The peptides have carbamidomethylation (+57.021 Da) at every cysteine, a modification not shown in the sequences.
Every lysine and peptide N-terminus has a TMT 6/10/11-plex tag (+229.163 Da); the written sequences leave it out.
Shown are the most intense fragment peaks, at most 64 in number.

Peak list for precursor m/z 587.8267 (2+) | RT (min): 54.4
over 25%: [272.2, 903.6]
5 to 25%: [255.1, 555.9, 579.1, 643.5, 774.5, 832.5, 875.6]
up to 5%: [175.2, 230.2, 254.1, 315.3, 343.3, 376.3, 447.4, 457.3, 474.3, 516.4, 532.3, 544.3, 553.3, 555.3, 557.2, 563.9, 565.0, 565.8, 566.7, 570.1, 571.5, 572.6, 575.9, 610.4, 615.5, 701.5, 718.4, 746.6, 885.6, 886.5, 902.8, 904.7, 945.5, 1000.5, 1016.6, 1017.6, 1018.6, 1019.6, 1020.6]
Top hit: INSVMEPR 99%
Modifications: only the fixed ones; Elemental formula: C47[13C]4H88N13[15N]O15S; Monoisotopic mass: 1173.6379 Da; Precursor error: +0.8 ppm; Explained intensity: 73%; Bond coverage: 6 of 7; Source protein: Unconventional myosin-Ig (MYO1G, B0I1T2); Taxon: Homo sapiens; Observed mass: 1173.639 Da; Order taken from the database: N2-S3
Ion assignments:
175.2	y1
272.2	y2
832.5	y7
343.3	b1
544.3	b3
643.5	b4
774.5	b5
903.6	b6
255.1	y2-NH3
875.6	a6
579.1	precursor-H2O^2
904.7	b6 iso1

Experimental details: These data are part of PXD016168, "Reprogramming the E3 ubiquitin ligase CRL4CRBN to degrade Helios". The sample was obtained from Homo sapiens. The sample: run type: fraction series; strain: Jurkat; material: cells; health: T-cell acute lymphoblastic leukemia cell line; time: 4 hours; tmt channels: vehicle (DMSO) x3, ALV1 1 µM, ALV2 1 µM; fraction: 13. The protease used was trypsin. Fragmentation by CID; spectra measured on Orbitrap Fusion Lumos. Fragment masses are of low resolution, good to about 0.5 m/z.